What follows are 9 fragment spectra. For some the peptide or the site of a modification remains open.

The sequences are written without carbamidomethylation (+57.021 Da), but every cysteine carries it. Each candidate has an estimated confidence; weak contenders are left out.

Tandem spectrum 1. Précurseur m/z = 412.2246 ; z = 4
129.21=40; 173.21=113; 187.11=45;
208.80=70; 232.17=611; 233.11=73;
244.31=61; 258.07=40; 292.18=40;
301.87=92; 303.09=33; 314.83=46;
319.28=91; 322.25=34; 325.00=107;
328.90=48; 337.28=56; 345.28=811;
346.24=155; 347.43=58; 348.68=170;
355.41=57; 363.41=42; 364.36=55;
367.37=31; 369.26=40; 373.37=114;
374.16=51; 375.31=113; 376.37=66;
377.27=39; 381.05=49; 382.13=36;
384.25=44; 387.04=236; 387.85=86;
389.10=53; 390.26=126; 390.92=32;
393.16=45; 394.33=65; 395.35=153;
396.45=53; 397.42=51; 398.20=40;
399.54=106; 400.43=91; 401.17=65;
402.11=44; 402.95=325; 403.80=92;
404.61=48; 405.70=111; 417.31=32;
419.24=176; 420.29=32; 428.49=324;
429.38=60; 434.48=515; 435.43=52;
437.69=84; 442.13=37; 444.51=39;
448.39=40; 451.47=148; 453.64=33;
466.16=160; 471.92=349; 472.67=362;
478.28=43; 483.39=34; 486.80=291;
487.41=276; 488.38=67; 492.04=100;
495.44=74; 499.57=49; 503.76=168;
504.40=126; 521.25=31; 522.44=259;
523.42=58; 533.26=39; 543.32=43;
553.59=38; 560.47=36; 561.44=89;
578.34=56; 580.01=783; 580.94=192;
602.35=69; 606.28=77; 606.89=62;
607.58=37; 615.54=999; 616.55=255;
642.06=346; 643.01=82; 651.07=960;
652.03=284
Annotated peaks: y3(2+) 173.21 | y2 232.17 | y3 345.28 | b4-H2O 395.35 | b4-H2O isotope 396.45 | b14(3+) 434.48 | b9(2+) 451.47 | y10(2+) 472.67 | b10(2+) 486.80 | y5 487.41 | y5 isotope 488.38 | b11(2+) 522.44 | b12(2+) 580.01 | y6 602.35 | b13(2+) or b6 615.54 | b14-H2O(2+) 642.06 | b14(2+) 651.07
Call: VKKGAMSQAAADAALGR via the M+1 peak - 0.99
Protein match: Uncharacterized protein (CHLRE_16g695050v5, A0A2K3CS97)

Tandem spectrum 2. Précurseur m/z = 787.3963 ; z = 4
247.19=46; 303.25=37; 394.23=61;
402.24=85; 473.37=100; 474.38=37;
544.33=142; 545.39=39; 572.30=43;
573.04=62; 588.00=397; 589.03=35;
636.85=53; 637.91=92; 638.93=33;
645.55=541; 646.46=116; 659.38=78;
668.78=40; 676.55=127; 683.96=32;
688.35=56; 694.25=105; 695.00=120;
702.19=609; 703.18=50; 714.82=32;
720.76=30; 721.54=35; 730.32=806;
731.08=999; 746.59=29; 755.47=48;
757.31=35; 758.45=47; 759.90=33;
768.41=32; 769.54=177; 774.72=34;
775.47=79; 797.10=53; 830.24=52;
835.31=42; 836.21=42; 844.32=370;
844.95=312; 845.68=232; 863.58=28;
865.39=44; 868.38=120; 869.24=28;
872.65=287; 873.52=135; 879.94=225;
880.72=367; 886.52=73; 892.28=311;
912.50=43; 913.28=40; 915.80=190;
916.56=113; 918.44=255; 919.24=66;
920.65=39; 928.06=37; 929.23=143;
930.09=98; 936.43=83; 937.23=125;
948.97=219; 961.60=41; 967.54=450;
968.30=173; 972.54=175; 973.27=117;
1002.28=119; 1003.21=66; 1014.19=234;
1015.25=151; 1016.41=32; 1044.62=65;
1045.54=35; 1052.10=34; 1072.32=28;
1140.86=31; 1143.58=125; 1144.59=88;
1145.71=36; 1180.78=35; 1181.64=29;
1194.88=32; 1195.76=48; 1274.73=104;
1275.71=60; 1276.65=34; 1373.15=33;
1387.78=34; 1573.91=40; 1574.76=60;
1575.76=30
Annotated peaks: b2 247.19 | y3 303.25 | b3 394.23 | y4 402.24 | y5 473.37 | y5 isotope 474.38 | y6 544.33 | y6 isotope 545.39 | y11(2+) 588.00 | b11(2+) 637.91 | y12(2+) 645.55 | y7 659.38 | y13(2+) 702.19 | y14(2+) 730.32 | b6 755.47 | y8 758.45 | y16(2+) or b15(2+) 844.32 | b7-H2O 868.38 | b7-H2O isotope 869.24 | b16(2+) 872.65 | y17(2+) 879.94 | b7 886.52 | y26(3+) 918.44 | b17(2+) 929.23 | y18(2+) 936.43 | y27(3+) 967.54 | b8 973.27 | y19(2+) 1002.28 | b9 1044.62 | b9 isotope 1045.54 | b10 1143.58 | b10 isotope 1144.59 | b21(2+) 1194.88 | b11 1274.73 | b11 isotope 1275.71 | b12 1387.78 | b14 1573.91
Call: VFFPYTMSAVMLADLGLDPYRVDAAVAGR via the M+1 peak - 0.99
Protein match: Uncharacterized protein (CHLRE_16g695050v5, A0A2K3CS97)

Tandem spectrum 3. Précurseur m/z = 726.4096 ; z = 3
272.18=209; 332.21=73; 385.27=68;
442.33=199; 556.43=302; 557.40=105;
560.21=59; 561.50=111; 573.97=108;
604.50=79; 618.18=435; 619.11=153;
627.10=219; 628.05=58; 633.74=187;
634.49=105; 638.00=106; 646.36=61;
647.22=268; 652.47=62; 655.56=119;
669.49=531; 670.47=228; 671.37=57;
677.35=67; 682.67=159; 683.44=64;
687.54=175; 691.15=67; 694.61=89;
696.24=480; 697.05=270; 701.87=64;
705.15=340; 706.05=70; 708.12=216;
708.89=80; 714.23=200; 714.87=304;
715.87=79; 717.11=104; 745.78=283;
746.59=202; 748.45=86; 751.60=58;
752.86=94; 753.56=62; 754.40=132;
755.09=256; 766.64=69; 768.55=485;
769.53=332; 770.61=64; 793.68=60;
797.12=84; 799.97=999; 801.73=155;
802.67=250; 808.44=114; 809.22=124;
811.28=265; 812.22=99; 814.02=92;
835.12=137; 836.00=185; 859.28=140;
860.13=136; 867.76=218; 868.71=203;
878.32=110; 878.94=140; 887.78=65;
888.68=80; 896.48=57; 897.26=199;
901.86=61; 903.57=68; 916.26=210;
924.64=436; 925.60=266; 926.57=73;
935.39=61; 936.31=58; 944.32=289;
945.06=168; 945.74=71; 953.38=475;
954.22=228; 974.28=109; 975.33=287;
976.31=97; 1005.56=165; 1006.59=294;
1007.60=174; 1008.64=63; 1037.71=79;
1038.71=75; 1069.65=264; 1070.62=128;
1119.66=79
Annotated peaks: y2 272.18 | y3 385.27 | y4 442.33 | y5 556.43 | y5 isotope 557.40 | b11(2+) 627.10 | y6-NH3 652.47 | b12(2+) 655.56 | y6 669.49 | y6 isotope 670.47 | b13(2+) 705.15 | y7-NH3 751.60 | b14(2+) 754.40 | y7 768.55 | b7-H2O or y15(2+) 808.44 | b15(2+) 811.28 | b17(2+) 896.48 | y9 924.64 | b18(2+) 953.38 | y18(2+) 975.33 | y10 1037.71
Call: QVFADHKVDVLGVVINGLPR via the M+1 peak - 0.99
Protein match: Phosphate acetyltransferase (CHLRE_17g699000v5, A0A2K3CNT9)

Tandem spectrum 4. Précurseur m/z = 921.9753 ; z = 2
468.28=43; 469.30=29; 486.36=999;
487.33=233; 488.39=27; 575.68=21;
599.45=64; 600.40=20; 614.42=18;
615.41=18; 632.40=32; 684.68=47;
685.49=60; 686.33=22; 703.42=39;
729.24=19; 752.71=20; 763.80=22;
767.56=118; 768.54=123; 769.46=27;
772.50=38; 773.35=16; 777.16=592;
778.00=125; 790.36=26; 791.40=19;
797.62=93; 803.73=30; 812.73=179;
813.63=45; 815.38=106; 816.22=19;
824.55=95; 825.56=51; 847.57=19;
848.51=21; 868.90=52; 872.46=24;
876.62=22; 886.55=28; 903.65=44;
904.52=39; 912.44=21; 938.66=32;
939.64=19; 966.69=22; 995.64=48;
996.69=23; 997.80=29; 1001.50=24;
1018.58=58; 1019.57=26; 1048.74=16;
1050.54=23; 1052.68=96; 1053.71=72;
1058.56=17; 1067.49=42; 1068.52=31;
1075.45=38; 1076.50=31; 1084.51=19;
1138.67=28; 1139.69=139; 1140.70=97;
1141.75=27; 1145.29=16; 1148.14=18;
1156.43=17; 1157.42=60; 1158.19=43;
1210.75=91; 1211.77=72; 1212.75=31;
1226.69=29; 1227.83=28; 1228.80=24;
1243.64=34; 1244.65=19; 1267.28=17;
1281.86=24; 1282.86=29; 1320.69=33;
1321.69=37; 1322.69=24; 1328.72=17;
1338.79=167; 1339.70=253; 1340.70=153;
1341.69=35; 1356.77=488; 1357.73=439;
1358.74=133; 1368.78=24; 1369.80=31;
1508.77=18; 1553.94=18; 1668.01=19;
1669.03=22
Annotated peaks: y4-H2O 468.28 | y4 486.36 | y4 isotope 487.33 | y5 599.45 | y5 isotope 600.40 | b7 632.40 | b8-H2O 685.49 | b8-H2O isotope 686.33 | b8 703.42 | y7 767.56 | b9-H2O 772.50 | b9-H2O isotope 773.35 | y17(2+) 777.16 | b9 790.36 | y18(2+) 812.73 | y8 824.55 | y8 isotope 825.56 | b11-H2O 886.55 | b11 904.52 | y9 938.66 | y9 isotope 939.64 | y10 995.64 | y10 isotope 996.69 | b12-NH3 1001.50 | b12 1018.58 | b12 isotope 1019.57 | y11 1052.68 | y11 isotope 1053.71 | b13-NH3 1058.56 | b13 1075.45 | b13 isotope 1076.50 | y12 1139.69 | y12 isotope 1140.70 | y13 1210.75 | y13 isotope 1211.77 | b15-NH3 1226.69 | b15-NH3 isotope 1227.83 | b15 1243.64 | b15 isotope 1244.65 | y14 1281.86 | b16-H2O 1338.79 | b16-NH3 1339.70 | b16-NH3 isotope 1340.70 | b16 1356.77 | b16 isotope 1357.73 | y15 1368.78
Call: FAAPSSAASGGNGPAIPTIR via the M+1 peak - 0.98
Protein match: Pherophorin domain-containing protein (CHLRE_02g142650v5, A0A2K3E425)

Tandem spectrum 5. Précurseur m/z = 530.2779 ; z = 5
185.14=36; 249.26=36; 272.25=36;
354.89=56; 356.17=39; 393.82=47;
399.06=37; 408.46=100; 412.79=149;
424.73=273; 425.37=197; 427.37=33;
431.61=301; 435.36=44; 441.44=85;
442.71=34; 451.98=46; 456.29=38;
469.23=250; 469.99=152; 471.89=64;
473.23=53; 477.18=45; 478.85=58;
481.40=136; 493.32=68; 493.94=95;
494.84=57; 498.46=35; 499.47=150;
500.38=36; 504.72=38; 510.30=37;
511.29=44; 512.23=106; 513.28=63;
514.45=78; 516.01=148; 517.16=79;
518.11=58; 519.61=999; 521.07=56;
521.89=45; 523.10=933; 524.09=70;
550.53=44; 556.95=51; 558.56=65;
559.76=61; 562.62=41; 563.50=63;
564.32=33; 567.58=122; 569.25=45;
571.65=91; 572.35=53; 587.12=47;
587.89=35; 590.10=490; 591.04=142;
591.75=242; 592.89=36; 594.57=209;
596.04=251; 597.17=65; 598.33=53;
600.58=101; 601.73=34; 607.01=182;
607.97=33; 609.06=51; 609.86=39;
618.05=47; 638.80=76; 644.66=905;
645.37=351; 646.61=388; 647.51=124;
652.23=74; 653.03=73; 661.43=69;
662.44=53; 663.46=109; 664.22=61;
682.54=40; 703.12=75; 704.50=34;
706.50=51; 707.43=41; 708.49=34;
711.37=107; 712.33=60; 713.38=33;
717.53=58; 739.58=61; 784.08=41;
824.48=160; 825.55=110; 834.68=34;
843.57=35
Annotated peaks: b2 249.26 | y8(2+) 424.73 | y13(3+) 441.44 | y9(2+) or y4-NH3 481.40 | b9(2+) 493.94 | y11(2+) 567.58 | b11(2+) 607.01 | b12(2+) 663.46
Call: FTQAEGSHQLLISTATLGGHVSVHR via the M+1 peak - 0.99
Protein match: Uncharacterized protein (CHLRE_17g718650v5, A0A2K3CQ53)

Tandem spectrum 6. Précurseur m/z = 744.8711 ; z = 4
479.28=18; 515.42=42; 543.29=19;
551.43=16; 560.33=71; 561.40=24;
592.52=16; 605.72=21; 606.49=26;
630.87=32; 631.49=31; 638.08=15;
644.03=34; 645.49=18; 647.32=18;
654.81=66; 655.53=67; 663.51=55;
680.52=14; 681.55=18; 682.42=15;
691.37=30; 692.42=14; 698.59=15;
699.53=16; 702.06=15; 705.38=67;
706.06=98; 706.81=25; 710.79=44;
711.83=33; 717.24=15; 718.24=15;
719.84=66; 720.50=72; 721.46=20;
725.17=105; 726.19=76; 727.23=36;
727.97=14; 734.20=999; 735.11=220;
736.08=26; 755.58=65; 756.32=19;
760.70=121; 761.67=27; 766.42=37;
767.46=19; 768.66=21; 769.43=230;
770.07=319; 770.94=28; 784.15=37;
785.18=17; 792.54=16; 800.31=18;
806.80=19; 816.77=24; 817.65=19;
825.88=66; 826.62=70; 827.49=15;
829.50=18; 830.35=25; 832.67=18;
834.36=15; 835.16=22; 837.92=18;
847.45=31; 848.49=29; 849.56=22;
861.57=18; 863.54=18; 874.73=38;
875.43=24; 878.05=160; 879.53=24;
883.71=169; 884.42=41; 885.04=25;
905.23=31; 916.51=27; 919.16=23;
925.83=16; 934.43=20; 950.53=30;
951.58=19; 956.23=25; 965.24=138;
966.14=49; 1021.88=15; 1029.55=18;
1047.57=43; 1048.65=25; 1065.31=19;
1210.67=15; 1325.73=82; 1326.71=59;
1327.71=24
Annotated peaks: b5 560.33 | b5 isotope 561.40 | y15-H2O(2+) 725.17 | y15(2+) or b7 734.20 | y16-H2O(2+) 760.70 | y16(2+) 769.43 | b8 847.45 | y18(2+) 883.71 | b9-H2O 916.51 | y19(2+) 965.24 | b10 1047.57 | b10 isotope 1048.65 | b12 1325.73 | b12 isotope 1326.71
Call: MNSQVSSLSLYDIAGTPGVAADVSHINTK via the M+1 peak - 0.90

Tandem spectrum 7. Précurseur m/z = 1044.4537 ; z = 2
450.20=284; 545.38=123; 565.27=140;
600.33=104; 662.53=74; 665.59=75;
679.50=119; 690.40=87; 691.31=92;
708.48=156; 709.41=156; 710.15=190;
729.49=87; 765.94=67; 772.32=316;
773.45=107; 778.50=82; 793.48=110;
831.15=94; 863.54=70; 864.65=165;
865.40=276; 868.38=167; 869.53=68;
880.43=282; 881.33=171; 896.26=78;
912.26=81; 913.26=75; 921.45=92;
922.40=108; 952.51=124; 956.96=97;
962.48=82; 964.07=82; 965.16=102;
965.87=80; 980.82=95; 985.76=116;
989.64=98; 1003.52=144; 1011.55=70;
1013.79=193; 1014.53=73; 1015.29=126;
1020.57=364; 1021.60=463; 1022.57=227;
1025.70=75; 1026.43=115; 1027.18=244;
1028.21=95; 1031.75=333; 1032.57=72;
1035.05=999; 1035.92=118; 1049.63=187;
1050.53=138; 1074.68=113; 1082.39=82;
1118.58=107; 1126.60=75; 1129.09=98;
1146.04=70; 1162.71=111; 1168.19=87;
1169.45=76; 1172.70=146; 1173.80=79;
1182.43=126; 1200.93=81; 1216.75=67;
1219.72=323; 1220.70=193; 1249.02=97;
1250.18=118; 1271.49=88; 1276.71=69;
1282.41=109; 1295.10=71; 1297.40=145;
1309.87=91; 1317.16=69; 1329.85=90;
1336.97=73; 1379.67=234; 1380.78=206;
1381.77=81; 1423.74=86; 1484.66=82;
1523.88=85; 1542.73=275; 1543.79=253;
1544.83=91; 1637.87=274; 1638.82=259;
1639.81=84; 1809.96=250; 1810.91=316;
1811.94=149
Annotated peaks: y4 450.20 | b6 545.38 | y5 565.27 | b7-H2O or y13(2+) 690.40 | b7-NH3 691.31 | b7 708.48 | y14(2+) 772.32 | y7 778.50 | y16(2+) 864.65 | y8 865.40 | b8 868.38 | b8 isotope 869.53 | y17(2+) 921.45 | y9 952.51 | y18(2+) 965.16 | b10-H2O 1020.57 | b10-NH3 1021.60 | b10-NH3 isotope 1022.57 | p-H2O(2+) 1035.05 | y10 1049.63 | y10 isotope 1050.53 | b11-NH3 1118.58 | y11 1162.71 | y12 1219.72 | y12 isotope 1220.70 | y13 1379.67 | y13 isotope 1380.78 | b14 1423.74 | y14 1542.73 | y14 isotope 1543.79 | b16 1637.87 | b16 isotope 1638.82 | b18 1809.96 | b18 isotope 1810.91
Call: SASNGKYCGIPSSNVDGDMK via the M+1 peak - 0.95
Protein match: Uncharacterized protein (CHLRE_09g406600v5, A8J7S1)

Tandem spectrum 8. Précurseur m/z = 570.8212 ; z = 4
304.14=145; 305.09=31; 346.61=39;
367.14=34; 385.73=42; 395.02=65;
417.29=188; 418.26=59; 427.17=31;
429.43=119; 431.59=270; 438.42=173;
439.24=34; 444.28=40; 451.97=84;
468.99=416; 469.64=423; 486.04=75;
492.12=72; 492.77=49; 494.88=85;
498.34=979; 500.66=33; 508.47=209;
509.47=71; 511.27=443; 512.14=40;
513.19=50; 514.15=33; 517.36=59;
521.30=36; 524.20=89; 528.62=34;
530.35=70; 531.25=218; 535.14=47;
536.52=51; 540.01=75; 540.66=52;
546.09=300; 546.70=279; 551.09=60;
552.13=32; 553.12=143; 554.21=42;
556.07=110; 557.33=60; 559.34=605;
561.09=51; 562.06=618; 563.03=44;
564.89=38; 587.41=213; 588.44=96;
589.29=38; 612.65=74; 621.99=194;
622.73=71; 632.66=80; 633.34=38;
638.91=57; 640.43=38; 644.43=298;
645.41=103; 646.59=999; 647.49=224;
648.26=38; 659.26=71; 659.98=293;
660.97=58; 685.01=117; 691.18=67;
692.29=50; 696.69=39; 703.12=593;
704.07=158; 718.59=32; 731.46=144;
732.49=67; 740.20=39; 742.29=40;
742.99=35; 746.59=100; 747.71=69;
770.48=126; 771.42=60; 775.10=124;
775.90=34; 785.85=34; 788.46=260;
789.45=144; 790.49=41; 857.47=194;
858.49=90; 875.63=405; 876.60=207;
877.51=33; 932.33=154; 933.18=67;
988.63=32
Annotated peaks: y2 304.14 | y3 417.29 | y3 isotope 418.26 | b11(3+) 431.59 | y9(2+) 438.42 | b8(2+) 451.97 | b12(3+) 468.99 | y10(2+) 494.88 | b13(3+) 498.34 | b9(2+) 508.47 | y4 530.35 | b10-H2O(2+) 556.07 | y5 587.41 | y5 isotope 588.44 | b18(3+) 621.99 | y6 644.43 | y6 isotope 645.41 | b11(2+) 646.59 | b12(2+) 703.12 | y7 731.46 | y7 isotope 732.49 | b13(2+) 746.59 | y8-H2O 770.48 | b14(2+) 775.10 | y8 788.46 | y9-H2O 857.47 | b17(2+) or y9 875.63 | b18(2+) 932.33
Call: KTHPDLPIILYISGSGGLLER via the M+1 peak - 0.99
Protein match: Uroporphyrinogen decarboxylase (CHLRE_11g467700v5, A8JC21)

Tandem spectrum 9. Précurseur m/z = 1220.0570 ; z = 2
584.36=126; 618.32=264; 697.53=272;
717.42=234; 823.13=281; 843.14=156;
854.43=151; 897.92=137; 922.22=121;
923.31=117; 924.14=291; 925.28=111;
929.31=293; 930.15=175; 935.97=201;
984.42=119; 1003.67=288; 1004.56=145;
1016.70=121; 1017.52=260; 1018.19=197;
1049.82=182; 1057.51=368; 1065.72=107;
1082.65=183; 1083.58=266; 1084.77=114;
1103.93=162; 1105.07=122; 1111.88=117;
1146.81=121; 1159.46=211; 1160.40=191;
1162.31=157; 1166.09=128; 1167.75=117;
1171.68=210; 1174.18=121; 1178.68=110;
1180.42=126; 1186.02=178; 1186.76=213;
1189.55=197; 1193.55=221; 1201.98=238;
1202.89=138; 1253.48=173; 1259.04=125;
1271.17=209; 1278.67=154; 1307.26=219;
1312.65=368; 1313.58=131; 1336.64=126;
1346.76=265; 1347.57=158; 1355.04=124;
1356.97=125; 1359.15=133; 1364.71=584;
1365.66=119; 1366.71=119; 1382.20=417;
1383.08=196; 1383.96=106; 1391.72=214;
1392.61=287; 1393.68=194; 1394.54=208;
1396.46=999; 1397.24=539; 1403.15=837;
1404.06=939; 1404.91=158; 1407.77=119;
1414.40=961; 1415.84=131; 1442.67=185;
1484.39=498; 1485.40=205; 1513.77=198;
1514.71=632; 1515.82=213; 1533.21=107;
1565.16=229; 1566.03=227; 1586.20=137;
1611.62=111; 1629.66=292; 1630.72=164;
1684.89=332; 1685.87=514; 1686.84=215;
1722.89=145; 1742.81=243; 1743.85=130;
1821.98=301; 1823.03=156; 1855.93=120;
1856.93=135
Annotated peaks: b5 584.36 | y6 618.32 | b6 697.53 | y7 717.42 | y8 854.43 | y10 1083.58 | y10 isotope 1084.77 | y12 1312.65 | y12 isotope 1313.58 | y14 1514.71 | y14 isotope 1515.82 | y15 1629.66 | y15 isotope 1630.72 | b15 1722.89 | y16 1742.81 | y16 isotope 1743.85 | b16 1821.98 | b16 isotope 1823.03 | y17 1855.93 | y17 isotope 1856.93
Call: IVELEILDSDNDNN[Deamidated]HVGVDGDR - 0.55; else IVELEILDSDNDN[Deamidated]NHVGVDGDR - 0.25; else IVELEILDSDN[Deamidated]DNNHVGVDGDR - 0.10
The peaks do not settle the modification site.

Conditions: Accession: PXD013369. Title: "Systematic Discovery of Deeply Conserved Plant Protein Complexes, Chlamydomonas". The material is from Chlamydomonas reinhardtii. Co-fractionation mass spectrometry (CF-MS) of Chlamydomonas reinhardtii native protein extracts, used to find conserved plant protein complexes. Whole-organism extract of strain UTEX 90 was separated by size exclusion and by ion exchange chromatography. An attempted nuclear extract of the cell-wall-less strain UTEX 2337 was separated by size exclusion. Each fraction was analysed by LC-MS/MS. The sample: run type: fraction series; strain: UTEX 2337 (cell wall-less); material: whole cells; extract: nuclear extract (CelLytic PN kit); method: size exclusion fractionation (BioSep-SEC-s4000), Orbitrap Fusion; fraction: 34. Proteins were subjected to digestion with trypsin. MS2 resolution: low (0.5 m/z tolerance).